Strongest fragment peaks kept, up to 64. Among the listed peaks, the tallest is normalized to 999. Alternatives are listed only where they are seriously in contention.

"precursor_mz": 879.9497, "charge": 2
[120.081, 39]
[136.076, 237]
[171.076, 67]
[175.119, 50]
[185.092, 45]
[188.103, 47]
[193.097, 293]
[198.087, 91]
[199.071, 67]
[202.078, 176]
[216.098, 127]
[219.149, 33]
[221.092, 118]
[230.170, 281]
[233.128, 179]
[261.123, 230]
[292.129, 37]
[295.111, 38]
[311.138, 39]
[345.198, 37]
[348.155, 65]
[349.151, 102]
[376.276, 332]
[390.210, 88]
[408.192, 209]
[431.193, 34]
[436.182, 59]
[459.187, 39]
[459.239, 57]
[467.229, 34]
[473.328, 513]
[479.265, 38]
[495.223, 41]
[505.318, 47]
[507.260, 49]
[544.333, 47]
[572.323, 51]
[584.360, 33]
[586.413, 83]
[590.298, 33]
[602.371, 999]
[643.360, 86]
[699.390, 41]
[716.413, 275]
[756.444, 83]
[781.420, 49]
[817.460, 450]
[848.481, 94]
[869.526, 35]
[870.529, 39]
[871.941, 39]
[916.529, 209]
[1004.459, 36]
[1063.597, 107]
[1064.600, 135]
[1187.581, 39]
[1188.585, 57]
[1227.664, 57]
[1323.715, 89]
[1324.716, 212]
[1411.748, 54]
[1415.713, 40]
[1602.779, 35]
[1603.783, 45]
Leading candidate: GYQSPYFVTNPEK[TMT6plex] (very strong)
Modifications: a TMT 6/10/11-plex tag on K13
Chemical formula: C79[13C]4H120N17[15N]O24
Calculated monoisotopic mass: 1757.8827 Da
Precursor error: +1.2 ppm
Cleavages seen: 10 of 12
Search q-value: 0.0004
Order taken from the database: G1-Y2, P5-Y6
Peak identities: {"120.081": "F immonium", "136.076": "Y immonium", "185.092": "internal-SP", "188.103": "internal-QS-CO", "193.097": "a2", "198.087": "internal-QS-H2O", "216.098": "internal-QS", "221.092": "b2", "230.170": "tag ion", "233.128": "internal-PY-CO", "261.123": "internal-PY", "292.129": "internal-YQ", "311.138": "internal-YF", "348.155": "internal-SPY", "349.151": "b3", "376.276": "y1", "408.192": "internal-PYF", "436.182": "b4", "495.223": "internal-SPYF", "505.318": "y2", "507.260": "internal-PYFV", "584.360": "y3-H2O", "602.371": "y3", "699.390": "y4-NH3", "716.413": "y4", "817.460": "y5", "916.529": "y6", "1063.597": "y7", "1064.600": "y7 M+1", "1323.715": "y9"}

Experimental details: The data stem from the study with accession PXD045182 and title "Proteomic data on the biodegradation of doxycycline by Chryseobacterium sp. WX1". Taxonomy: Chryseobacterium sp. P567. Recorded for this sample: strain: WX1; material: cells; time: 24 h; medium: doxycycline degradation medium. Protease: trypsin. Which instrument and fragmentation? Orbitrap Exploris 480 and HCD.